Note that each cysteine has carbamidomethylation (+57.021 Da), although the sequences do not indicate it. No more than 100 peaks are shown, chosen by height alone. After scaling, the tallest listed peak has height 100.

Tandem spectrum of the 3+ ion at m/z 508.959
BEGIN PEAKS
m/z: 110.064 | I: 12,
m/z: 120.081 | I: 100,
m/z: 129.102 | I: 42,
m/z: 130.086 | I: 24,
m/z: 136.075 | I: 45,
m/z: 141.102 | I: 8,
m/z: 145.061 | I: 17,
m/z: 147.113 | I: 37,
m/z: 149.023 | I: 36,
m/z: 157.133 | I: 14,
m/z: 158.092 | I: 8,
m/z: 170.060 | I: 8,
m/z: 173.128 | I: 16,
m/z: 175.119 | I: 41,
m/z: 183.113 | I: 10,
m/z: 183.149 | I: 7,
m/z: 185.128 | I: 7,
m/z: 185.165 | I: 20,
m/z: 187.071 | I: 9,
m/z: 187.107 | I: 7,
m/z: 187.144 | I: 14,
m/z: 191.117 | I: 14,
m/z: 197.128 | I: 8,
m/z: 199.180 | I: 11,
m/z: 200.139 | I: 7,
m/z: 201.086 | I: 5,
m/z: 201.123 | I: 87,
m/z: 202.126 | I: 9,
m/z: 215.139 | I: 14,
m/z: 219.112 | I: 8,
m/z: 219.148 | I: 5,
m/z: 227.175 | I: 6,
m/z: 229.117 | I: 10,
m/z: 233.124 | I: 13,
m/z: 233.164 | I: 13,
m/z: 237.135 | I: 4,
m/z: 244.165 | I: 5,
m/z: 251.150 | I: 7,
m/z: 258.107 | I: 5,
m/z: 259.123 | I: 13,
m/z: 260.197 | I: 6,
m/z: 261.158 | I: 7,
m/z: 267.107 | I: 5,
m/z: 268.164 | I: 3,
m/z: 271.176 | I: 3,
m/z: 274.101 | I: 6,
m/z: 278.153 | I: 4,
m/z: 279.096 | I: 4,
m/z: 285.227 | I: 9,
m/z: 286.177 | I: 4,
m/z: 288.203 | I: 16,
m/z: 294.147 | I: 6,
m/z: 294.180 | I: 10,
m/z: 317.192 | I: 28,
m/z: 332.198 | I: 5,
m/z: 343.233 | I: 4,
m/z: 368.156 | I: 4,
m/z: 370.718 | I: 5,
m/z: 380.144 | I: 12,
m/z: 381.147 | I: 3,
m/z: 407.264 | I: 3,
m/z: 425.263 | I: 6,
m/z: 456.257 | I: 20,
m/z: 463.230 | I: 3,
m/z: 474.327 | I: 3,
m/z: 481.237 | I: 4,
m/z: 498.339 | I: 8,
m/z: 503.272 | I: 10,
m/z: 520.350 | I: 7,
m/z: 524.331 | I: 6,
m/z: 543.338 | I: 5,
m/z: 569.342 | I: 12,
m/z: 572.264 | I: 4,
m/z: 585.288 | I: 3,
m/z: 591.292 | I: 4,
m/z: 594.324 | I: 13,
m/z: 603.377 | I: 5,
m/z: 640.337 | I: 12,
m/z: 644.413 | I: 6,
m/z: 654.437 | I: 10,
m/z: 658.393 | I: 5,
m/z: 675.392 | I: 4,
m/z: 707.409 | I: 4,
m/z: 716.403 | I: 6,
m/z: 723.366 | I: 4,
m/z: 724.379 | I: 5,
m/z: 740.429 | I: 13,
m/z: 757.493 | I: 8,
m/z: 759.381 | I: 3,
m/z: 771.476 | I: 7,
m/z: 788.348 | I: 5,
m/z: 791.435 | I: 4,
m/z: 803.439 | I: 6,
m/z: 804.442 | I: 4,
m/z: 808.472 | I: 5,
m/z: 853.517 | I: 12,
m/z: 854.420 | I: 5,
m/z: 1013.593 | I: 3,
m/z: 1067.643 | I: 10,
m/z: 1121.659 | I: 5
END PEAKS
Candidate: SGEAITLIHETLLK (confidence 90%)
Molecular formula: C68H117N17O22 | Theoretical neutral mass: 1523.8559 Da | Share of listed intensity explained: 17% | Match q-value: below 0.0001 | Residues whose order the peaks leave open: S1-G2, A4-I5, T6-L7, H9-E10
Peak annotations:
y1-H2O: 129.102
y1-NH3: 130.086
b2: 145.061
y1: 147.113
y3++: 187.144
y2: 260.197
b3: 274.101
y6++: 370.718
y4: 474.327
y6: 740.429
y7: 853.517
y9: 1067.643

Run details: The sample derives from Schistosoma mansoni. Sample conditions: material: male posterior third (back end); time: adult, 45 days after mouse infection; sex: male. Enzyme used for proteolysis: trypsin.